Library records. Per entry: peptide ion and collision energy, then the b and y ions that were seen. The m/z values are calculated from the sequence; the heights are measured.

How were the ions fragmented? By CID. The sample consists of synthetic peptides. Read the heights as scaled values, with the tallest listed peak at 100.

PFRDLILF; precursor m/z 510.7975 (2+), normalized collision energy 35
166.09, 14 y1+
245.13, 1 b2+
279.17, 33 y2+
315.17, 3 b5++
371.72, 18 b6++
388.74, 1 y6++
392.25, 2 y3+
401.23, 4 b3+
428.26, 98 b7++
516.26, 2 b4+
629.34, 10 b5+
742.42, 100 b6+
776.47, 4 y6+
855.51, 47 b7+

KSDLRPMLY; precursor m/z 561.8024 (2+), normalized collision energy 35
182.08, 7 y1+
216.13, 5 b2+
295.17, 8 y2+
331.16, 25 b3+
340.18, 1 y5++
414.72, 9 b7++
426.21, 1 y3+
444.25, 3 b4+
471.27, 83 b8++
497.75, 2 y8++
523.26, 20 y4+
600.35, 26 b5+
679.36, 12 y5+
792.44, 77 y6+
828.44, 9 b7+
907.47, 33 y7+
941.52, 14 b8+
994.50, 100 y8+

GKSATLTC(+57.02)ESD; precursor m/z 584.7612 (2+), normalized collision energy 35
221.08, 10 y2+
344.19, 16 b4+
350.12, 8 y3+
410.21, 2 b8++
445.24, 22 b5+
474.73, 8 b9++
510.15, 63 y4+
518.24, 40 b10++
556.25, 44 y10++
558.32, 100 b6+
611.20, 67 y5+
659.37, 46 b7+
724.28, 30 y6+
819.40, 14 b8+
825.33, 25 y7+
896.37, 3 y8+
948.45, 38 b9+
983.40, 16 y9+
1035.48, 5 b10+

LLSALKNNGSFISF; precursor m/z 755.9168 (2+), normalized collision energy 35
227.18, 4 b2+
253.12, 23 y2+
314.21, 5 b3+
366.20, 10 y3+
385.24, 11 b4+
456.27, 1 b9++
498.33, 26 b5+
499.79, 10 b10++
513.27, 11 y4+
563.80, 2 y10++
573.32, 51 b11++
599.32, 19 y11++
600.30, 7 y5+
626.42, 11 b6+
629.86, 77 b12++
642.83, 18 y12++
657.32, 8 y6+
673.38, 100 b13++
699.37, 4 y13++
740.47, 7 b7+
771.37, 4 y7+
854.51, 19 b8+
885.41, 15 y8+
911.53, 10 b9+
998.56, 34 b10+
1013.51, 36 y9+
1126.59, 14 y10+
1145.63, 64 b11+
1197.63, 10 y11+
1258.72, 54 b12+
1284.66, 18 y12+
1345.75, 1 b13+

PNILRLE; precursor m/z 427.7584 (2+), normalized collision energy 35
148.06, 7 y1+
212.10, 80 b2+
261.14, 10 y2+
297.69, 11 b5++
325.19, 39 b3+
354.23, 16 b6++
379.23, 1 y6++
417.25, 36 y3+
438.27, 3 b4+
530.33, 92 y4+
594.37, 9 b5+
643.41, 100 y5+
707.46, 8 b6+
757.46, 38 y6+

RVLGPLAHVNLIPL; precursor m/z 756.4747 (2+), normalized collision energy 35
229.15, 3 y2+
472.30, 2 b9++
529.32, 5 b10++
572.35, 5 y11++
585.86, 44 b11++
628.89, 11 y12++
642.40, 100 b12++
690.93, 6 b13++
707.46, 2 b7+
844.52, 1 b8+
943.58, 2 b9+
1170.71, 1 b11+
1283.79, 19 b12+

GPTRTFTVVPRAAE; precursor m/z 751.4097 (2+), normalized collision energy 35
256.13, 2 b3+
371.22, 2 y7++
412.23, 11 b4+
421.74, 2 y8++
430.73, 4 b8++
446.24, 4 y4+
480.27, 1 b9++
495.27, 3 y9++
513.28, 4 b5+
528.80, 3 b10++
543.29, 43 y5+
606.85, 37 b11++
623.85, 7 y11++
642.36, 42 y6+
660.35, 9 b6+
674.37, 7 y12++
677.88, 66 b13++
722.90, 4 y13++
741.43, 13 y7+
761.39, 4 b7+
842.47, 31 y8+
860.46, 21 b8+
959.53, 100 b9+
989.54, 31 y9+
1056.58, 2 b10+
1090.59, 45 y10+
1212.68, 2 b11+